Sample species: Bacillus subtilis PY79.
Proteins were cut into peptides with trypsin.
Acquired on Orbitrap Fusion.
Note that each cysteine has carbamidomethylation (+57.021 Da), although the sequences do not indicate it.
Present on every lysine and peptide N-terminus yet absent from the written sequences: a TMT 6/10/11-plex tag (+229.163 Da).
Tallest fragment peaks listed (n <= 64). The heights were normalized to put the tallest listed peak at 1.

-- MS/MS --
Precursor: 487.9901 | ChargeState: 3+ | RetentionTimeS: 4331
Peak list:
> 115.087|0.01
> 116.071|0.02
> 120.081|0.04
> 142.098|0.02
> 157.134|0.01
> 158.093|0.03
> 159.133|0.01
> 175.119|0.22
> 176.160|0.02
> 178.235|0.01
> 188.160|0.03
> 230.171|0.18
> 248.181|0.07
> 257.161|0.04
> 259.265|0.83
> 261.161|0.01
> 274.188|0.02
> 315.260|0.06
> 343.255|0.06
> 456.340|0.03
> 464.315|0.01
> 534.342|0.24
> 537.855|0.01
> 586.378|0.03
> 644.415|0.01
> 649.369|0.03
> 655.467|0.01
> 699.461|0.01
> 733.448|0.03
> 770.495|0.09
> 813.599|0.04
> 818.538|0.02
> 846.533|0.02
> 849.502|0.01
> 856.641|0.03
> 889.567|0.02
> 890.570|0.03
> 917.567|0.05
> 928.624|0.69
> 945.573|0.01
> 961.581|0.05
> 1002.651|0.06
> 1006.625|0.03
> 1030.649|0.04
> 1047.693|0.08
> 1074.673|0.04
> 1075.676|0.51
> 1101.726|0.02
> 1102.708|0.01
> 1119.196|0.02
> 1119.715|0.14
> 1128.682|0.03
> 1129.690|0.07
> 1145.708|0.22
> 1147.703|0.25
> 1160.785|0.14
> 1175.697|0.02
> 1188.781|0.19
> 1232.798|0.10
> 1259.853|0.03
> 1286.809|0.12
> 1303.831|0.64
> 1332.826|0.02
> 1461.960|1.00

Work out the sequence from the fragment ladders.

At charge 3+, a precursor m/z of 487.9901 gives a neutral mass of 1460.948 Da.

y series, C-terminal end first, starting from the mass of water plus a proton (19.018):
y1 175.119: +156.101 = R
y2 274.188: +99.069 = V
y4 534.342: +260.154 = maybe F + L/I; order not shown
y5 649.369: +115.027 = D
y6 1006.625: +357.256 = K(+229.16)
y7 1119.715: +113.090 = L/I
Difference between MH+ and the last y ion: 342.24 = L/I with the terminal +229.16

b series, read from the N-terminus, starting from a proton (1.007):
b1 343.255: +342.248 = L/I with the terminal +229.16
b2 456.340: +113.085 = L/I
b3 813.599: +357.259 = K(+229.16)
b4 928.624: +115.025 = D
b6 1188.781: +260.157 = maybe F + L/I; order not shown
From the last b ion to the whole peptide (MH+ - H2O): 255.16 = maybe R + V; order not shown

Combined: LLKD[260.157]VR. These steps give only the mass of each gap. Any L could be I.

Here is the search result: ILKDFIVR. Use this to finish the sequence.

260.157: FI, 260.152 by calculation
The peptide's calculated mass is 1460.948 Da.

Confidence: 99%
Fragment assignments: imm(F) (120.081) | y1-NH3 (158.093) | y1 (175.119) | tag ion (230.171) | y2-NH3 (257.161) | y2 (274.188) | a1 (315.260) | b1 (343.255) | b2 (456.340) | y4 (534.342) | b6-NH3++ (586.378) | y5 (649.369) | int(LKDF) (733.448) | b3 (813.599) | b4 (928.624) | y6 (1006.625) | y7 (1119.715) | a6 (1160.785) | b6 (1188.781) | parent (1461.960)